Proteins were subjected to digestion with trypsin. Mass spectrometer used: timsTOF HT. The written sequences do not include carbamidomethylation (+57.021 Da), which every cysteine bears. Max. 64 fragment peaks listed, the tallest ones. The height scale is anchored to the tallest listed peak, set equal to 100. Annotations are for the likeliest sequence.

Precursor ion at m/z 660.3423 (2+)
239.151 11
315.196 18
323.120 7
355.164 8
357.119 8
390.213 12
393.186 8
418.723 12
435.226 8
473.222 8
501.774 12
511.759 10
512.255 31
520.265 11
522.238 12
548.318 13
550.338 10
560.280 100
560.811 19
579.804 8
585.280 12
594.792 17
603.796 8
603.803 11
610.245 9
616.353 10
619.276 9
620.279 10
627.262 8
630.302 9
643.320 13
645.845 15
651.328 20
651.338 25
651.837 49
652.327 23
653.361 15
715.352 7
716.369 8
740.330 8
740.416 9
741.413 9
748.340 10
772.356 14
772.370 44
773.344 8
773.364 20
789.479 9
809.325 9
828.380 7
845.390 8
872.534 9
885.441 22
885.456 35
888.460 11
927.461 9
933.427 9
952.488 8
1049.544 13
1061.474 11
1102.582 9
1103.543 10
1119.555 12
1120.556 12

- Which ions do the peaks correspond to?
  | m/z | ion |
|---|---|
| 772.356 | y6 |
| 885.441 | y7 +L |
| 511.759 | y8(2+) +H |
| 1119.555 | y9 +P |
| 560.280 | y9(2+) |
| 603.796 | y10(2+) +S |
| 548.318 | b5 |
| 594.792 | y10-H2O(2+) |
| 651.338 | precursor-H2O(2+) |
| 1120.556 | y9 iso1 |

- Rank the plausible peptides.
  LSPHLGYYNQK - firm, 99%

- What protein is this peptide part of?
  Chaperone protein HtpG (NEF87_004719, A0ABY6I159), residues 487 to 497.

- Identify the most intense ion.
  Ion: y9(2+). m/z: 560.280. Corresponds to the last 9 residues (PHLGYYNQK), charge 2+.

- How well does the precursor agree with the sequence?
  The expected m/z is 660.3408, making the error +2.3 ppm.